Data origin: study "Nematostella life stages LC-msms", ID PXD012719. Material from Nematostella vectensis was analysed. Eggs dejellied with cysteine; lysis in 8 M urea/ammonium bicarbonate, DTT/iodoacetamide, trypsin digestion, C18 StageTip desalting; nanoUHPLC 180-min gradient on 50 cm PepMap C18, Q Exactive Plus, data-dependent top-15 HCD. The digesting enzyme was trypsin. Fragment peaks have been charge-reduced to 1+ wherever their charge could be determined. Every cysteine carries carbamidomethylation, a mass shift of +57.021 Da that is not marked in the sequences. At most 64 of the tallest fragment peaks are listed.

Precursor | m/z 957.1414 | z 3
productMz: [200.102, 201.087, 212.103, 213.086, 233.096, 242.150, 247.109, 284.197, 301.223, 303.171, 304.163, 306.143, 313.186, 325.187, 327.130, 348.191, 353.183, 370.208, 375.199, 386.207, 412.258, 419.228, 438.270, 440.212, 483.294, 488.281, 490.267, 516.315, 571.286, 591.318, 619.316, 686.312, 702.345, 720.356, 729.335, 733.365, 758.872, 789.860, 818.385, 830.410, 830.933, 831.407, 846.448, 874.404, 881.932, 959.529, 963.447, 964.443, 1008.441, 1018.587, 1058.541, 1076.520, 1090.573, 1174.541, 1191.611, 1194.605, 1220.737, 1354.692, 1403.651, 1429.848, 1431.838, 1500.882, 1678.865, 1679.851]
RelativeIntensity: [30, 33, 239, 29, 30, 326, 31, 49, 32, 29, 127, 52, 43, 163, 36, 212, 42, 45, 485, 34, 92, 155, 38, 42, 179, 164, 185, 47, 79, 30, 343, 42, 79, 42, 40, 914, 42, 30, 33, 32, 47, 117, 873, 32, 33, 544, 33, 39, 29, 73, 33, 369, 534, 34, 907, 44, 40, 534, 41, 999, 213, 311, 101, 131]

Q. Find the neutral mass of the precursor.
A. (m/z − 1.00728) × 3 = 2868.402 Da.

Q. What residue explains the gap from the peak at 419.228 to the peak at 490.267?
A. The residue mass of alanine (A) is 71.037, which matches the gap of 71.039.

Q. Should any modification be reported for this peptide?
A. Modifications to report: none.

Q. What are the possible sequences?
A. AIYAAETENIDPNLYTMLLNMLAER - 0.99

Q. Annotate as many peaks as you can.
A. y(6) = 733.365, y(10) = 1191.611, y(7) = 846.448, y(8) = 959.529, y(11) = 1354.692, y(9) = 1090.573, y(3) = 375.199, b(10) = 1076.520, internal-PN = 212.103, b(3) = 348.191, b(5) = 490.267, y(4) = 488.281, internal-PNL = 325.187, b(4) = 419.228, y(2) = 304.163, y(14) = 1678.865, b(7)-H2O = 702.345, internal-YAA = 306.143, y(14)-H2O^2+ = 830.933, internal-NIDP = 440.212, b(7) = 720.356, b(9) isotope = 964.443, internal-DPN = 327.130, b(9) = 963.447, internal-AE = 201.087, internal-TM = 233.096, internal-DP = 213.086